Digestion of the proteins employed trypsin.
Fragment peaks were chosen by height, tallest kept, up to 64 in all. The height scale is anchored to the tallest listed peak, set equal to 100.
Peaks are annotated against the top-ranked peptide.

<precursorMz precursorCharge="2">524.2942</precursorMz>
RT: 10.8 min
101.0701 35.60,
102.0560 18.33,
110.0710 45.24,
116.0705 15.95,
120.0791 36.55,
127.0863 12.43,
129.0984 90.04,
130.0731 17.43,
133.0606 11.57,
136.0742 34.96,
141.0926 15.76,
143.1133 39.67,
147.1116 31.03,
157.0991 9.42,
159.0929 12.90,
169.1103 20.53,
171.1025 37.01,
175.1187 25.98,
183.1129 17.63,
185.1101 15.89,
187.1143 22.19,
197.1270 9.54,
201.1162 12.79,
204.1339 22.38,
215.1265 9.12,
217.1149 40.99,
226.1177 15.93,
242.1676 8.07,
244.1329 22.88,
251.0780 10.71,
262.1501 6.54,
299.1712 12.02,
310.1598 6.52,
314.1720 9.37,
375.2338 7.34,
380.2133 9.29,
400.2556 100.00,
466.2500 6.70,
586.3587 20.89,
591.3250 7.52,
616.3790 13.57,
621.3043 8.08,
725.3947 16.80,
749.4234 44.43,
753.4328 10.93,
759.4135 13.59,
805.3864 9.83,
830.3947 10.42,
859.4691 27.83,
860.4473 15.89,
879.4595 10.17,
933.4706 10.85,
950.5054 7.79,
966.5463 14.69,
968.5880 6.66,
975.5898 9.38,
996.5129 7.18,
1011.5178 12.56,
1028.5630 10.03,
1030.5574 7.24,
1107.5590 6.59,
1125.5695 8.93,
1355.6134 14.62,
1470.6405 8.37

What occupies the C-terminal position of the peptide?
K = lysine.

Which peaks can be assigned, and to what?
y1 (147.1116), y2 (204.1339), y4 (400.2556), y6 (586.3587), y7 (749.4234), b3 (299.1712), y8-H2O (859.4691), y8-NH3 (860.4473), y9-NH3++ (466.2500), immonium Q (101.0701), immonium Y (136.0742)

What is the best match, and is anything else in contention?
VAQYSVPVGK
P(correct): 98%

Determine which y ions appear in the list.
y1, y2, y4, y6 and y7.